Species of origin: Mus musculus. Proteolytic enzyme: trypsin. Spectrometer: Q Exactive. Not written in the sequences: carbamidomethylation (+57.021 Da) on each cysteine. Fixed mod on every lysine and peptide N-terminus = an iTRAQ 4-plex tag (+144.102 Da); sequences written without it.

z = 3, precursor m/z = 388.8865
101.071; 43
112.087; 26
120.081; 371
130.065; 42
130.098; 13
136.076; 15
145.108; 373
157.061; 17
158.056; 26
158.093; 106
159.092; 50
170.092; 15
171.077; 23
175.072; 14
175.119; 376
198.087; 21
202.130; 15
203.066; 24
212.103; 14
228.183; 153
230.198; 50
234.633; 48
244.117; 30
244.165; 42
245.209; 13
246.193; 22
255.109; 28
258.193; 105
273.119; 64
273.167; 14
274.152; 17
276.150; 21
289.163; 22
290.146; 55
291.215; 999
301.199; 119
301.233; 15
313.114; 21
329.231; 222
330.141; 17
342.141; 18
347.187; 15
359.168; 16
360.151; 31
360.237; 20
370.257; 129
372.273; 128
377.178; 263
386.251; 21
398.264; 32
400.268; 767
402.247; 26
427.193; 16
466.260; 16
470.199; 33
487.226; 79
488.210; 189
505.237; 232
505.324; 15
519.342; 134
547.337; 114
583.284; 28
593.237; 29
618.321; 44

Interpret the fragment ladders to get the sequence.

Taking the precursor at m/z 388.8865 with its charge of 3+, we get a neutral mass of 1163.638 Da.

y series, read from the C-terminus, starting from water plus a proton (19.018):
y1 175.119: +156.101 = R
y2 290.146: +115.027 = D
y3 377.178: +87.032 = S
y4 505.237: +128.059 = Q
y5 618.321: +113.084 = L/I
Last y -> MH+ (whole peptide): 546.32 = a gap (residues unknown)

b series (read from the N-terminus; start 1.007, a proton):
b1 258.193: +257.186 = L/I with the terminal +144.10
b2 329.231: +71.038 = A
b3 400.268: +71.037 = A
b4 547.337: +147.069 = F

Record: peptide IAAFLQSDR, matched; mass 1163.642 Da, calculated. The masses do not tell L from I, so that choice is not read from the ladders.

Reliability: 99%
Fragment assignments:
175.119: y1
290.146: y2
377.178: y3
505.237: y4
618.321: y5
258.193: b1
329.231: b2
400.268: b3
547.337: b4
158.093: y1-NH3
273.119: y2-NH3
359.168: y3-H2O
360.151: y3-NH3
487.226: y4-H2O
488.210: y4-NH3
244.117: y4-H2O(2+)
230.198: a1
301.233: a2
372.273: a3
519.342: a4
175.072: internal-SD-CO
203.066: internal-SD
101.071: imm Q
112.087: imm R-NH3
120.081: imm F
145.108: cleaved tag